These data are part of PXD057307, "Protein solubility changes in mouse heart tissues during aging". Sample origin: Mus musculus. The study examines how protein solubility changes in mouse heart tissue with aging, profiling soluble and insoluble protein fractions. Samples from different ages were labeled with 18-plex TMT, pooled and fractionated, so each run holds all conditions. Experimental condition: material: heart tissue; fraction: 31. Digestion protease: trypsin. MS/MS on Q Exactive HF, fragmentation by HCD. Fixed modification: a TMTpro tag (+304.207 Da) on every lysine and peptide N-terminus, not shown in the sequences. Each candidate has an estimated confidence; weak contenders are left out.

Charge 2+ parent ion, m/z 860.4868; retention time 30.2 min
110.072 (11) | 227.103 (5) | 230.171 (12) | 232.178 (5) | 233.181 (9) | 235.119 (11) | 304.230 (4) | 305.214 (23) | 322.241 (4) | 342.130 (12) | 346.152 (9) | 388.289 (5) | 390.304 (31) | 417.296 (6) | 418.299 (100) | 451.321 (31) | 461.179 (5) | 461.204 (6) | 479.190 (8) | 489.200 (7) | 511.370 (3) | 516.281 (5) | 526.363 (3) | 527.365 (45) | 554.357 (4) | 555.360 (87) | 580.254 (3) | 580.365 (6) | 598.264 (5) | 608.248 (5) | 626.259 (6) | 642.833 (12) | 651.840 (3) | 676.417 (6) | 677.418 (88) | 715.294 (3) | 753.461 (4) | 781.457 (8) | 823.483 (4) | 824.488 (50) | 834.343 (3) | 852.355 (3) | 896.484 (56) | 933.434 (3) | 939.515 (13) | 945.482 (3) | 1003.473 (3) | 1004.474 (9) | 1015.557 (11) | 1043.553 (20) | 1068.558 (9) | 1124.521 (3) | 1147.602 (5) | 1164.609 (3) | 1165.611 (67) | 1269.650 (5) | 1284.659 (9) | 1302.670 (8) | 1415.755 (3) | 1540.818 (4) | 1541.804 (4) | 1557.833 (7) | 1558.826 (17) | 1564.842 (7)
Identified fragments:
451.321 → y1
580.365 → y2
677.418 → y3
824.488 → y4
939.515 → y5
1068.558 → y6
1165.611 → y7
1302.670 → y8
651.840 → y8++
418.299 → b1
555.360 → b2
781.457 → b4
896.484 → b5
1043.553 → b6
1269.650 → b8
1147.602 → y7-H2O
1284.659 → y8-H2O
642.833 → y8-H2O++
390.304 → a1
527.365 → a2
753.461 → a4
1015.557 → a6
227.103 → int PE
235.119 → int HP
342.130 → int PED
479.190 → int HPED
489.200 → int PEDF
715.294 → int PEDFPE
110.072 → imm(H)
305.214 → cleaved tag
Suggested sequence: LHPEDFPEK (0.99)
Modified residues: only the fixed ones; Formula: C67[13C]14H124N14[15N]4O22; Mass error: +5.9 ppm; Explained intensity: 80%; Bond coverage: 8 of 8; Protein: NADH dehydrogenase [ubiquinone] 1 subunit C2 (Ndufc2, Q9CQ54); Order not fixed by the main ion series: none